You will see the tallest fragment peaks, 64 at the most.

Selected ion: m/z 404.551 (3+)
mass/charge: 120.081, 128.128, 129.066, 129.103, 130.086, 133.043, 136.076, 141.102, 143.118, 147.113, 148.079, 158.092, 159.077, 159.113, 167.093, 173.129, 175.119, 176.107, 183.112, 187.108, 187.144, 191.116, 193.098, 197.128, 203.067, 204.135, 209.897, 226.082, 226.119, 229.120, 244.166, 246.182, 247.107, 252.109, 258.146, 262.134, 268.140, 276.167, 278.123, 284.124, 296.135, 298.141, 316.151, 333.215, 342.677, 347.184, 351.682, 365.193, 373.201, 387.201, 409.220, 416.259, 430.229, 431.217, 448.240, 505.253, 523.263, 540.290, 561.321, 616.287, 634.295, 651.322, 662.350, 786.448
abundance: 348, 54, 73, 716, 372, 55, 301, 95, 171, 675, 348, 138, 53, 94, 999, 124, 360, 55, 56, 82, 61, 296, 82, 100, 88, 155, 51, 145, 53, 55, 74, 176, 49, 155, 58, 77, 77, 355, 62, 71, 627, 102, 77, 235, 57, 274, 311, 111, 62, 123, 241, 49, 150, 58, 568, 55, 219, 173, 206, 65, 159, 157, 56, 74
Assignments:
- 147.113: y1 +K
- 246.182: y2 +V
- 333.215: y3 +S
- 448.240: y4 +D
- 561.321: y5 +I
- 296.135: b2 +H(cam)T
- 409.220: b3 +L
- 523.263: b4 +N
- 262.134: b4²⁺
- 651.322: b5 +Q
- 129.103: y1-H2O
- 130.086: y1-NH3
- 430.229: y4-H2O
- 431.217: y4-NH3
- 278.123: b2-H2O
- 505.253: b4-H2O
- 634.295: b5-NH3
- 167.093: a1
- 268.140: a2
- 159.113: internal SV-CO
- 187.108: internal SV
- 203.067: internal DS
- 229.120: internal ID
- 298.141: internal IDS-H2O
- 316.151: internal IDS
Shortlist:
- H(cam)TLNQIDSVK | possible
- (cam)-HTLNQIDSVK | unlikely
Localization is not certain.
Neutral mass: 1210.631 Da

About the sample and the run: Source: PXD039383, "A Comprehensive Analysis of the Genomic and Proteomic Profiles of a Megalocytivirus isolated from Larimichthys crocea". Source species: Megalocytivirus sp. Cleaved with trypsin. Fragmentation was carried out by HCD, with Q Exactive HF as the instrument.